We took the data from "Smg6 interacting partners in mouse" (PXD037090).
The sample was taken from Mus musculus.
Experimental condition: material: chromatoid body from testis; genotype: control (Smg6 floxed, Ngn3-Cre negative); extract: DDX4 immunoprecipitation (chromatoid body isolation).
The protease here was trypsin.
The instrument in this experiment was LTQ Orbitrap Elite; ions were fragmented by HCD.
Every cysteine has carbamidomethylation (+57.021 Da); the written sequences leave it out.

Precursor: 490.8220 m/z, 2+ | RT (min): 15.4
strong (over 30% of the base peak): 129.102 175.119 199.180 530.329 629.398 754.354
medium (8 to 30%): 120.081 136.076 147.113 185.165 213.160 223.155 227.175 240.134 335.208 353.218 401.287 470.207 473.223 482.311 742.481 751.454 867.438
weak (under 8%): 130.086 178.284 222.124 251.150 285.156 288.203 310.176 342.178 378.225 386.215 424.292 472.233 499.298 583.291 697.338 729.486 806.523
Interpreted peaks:
175.119  y1+ +R
386.215  y3+ +PN
499.298  y4+ +I
213.160  b2+ +LV
806.523  b7+
751.454  y6-NH3+
185.165  a2+
482.311  p-NH3++
Candidate: LVLRIPNR
Assignment confidence: probable
Modified residues: none
Chemical formula: C44H81N15O10
Calculated monoisotopic mass: 979.6291 Da
Precursor mass error: +0.4 ppm
Share of listed intensity explained: 17%
Bonds covered: 4 of 7